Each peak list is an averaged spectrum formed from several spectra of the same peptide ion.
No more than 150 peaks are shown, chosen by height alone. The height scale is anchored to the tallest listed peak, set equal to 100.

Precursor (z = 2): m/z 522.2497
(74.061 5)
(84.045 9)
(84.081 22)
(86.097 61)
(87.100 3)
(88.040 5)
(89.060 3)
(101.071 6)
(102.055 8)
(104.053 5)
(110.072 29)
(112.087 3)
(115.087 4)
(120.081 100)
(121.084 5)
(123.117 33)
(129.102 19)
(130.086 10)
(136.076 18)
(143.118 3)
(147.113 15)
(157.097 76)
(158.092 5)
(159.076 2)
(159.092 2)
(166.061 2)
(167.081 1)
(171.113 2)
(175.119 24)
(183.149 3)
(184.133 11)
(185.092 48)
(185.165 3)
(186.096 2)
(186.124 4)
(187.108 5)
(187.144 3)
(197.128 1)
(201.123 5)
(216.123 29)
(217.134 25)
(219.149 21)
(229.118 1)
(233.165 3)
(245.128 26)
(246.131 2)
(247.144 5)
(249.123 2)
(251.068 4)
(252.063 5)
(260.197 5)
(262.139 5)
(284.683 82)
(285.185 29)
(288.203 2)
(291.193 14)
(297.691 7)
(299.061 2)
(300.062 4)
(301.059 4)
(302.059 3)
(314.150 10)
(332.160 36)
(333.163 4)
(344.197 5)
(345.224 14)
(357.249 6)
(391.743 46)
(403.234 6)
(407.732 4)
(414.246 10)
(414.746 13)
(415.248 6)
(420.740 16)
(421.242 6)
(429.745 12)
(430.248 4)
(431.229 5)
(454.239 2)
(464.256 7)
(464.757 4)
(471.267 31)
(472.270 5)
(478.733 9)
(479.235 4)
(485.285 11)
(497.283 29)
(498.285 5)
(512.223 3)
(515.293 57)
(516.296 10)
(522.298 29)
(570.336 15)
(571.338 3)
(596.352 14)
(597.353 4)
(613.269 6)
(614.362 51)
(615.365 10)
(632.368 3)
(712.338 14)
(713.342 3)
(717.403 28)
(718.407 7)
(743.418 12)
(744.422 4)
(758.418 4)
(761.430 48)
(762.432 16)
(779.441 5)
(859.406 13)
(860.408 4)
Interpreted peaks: 175.119 y1 +R, 288.203 y2 +I, 345.224 y3 +G, 512.223 y4 +S(+79.97), 613.269 y5 +T, 712.338 y6 +V, 859.406 y7 +F, 478.733 y8++ +P, 185.092 b2 +SP, 332.160 b3 +F, 431.229 b4 +V, 158.092 y1-NH3, 414.246 y4-H3PO4, 515.293 y5-H3PO4, 614.362 y6-H3PO4, 761.430 y7-H3PO4, 429.745 y8-H3PO4++, 167.081 b2-H2O, 314.150 b3-H2O, 157.097 a2, 403.234 a4, 143.118 internal GI-CO, 171.113 internal GI, 201.123 internal VT, 217.134 internal PF-CO, 219.149 internal FV-CO, 245.128 internal PF, 247.144 internal FV, 344.197 internal PFV, 74.061 imm T, 86.097 imm L/I, 112.087 imm R-NH3, 120.081 imm F, 87.100 imm L/I 13C, 121.084 imm F 13C, 186.096 b2 13C, 246.131 internal PF 13C, 333.163 b3 13C, 430.248 y8-H3PO4++ 13C, 479.235 y8++ 13C, 516.296 y5-H3PO4 13C, 615.365 y6-H3PO4 13C, 713.342 y6 13C, 762.432 y7-H3PO4 13C, 860.408 y7 13C
Peptide: SPFVTS(+79.97)GIR (0.95)
Modifications: phosphorylation on S6
Theoretical neutral mass: 1042.4849 Da
Cleavages seen: 8 of 8
Residues whose order the peaks leave open: none

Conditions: The sample was taken from Escherichia coli. Dissociation method: HCD.